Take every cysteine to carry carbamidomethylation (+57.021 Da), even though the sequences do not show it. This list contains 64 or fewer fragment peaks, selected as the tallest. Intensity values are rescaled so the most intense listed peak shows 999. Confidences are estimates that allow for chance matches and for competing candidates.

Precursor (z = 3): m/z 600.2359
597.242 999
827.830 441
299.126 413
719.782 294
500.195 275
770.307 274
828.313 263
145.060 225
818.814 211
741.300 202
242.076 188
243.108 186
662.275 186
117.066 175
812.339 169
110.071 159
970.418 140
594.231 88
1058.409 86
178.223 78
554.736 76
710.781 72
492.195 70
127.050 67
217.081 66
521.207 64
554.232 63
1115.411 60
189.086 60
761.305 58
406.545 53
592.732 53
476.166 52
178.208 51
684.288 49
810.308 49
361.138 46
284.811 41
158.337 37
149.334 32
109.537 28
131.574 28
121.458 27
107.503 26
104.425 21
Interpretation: GSDTDSEHSAAGSPPCHS 99%
Calculated mass: 1797.6860 Da
Precursor mass error: -0.1 ppm
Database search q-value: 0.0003
Measured neutral mass: 1797.686 Da
Order not fixed by the main ion series: G1-S2, S6-E7, S9-A10, P15-C16, H17-S18
Explained peaks:
597.242 y5
827.830 y16++
299.126 y5++
719.782 y14++
500.195 y4
770.307 y15++
145.060 b2
818.814 y16-H2O++
741.300 y7
242.076 b3-H2O
243.108 y2
662.275 y13++
117.066 a2
812.339 y8
110.071 immonium H
970.418 y10
594.231 precursor-H2O+++
1058.409 b11
554.736 y11++ isotope
710.781 y14-H2O++
127.050 b2-H2O
217.081 int(DT)
554.232 y11++
1115.411 b12
189.086 int(DT-CO)
761.305 y15-H2O++
592.732 b13-H2O++
476.166 b5
684.288 y6
361.138 b4

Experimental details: Sample conditions: run type: standard; material: synthetic tryptic peptide pool. Instrument used: Orbitrap Fusion ETD. Fragmentation used: HCD. The sample consists of synthetic peptides.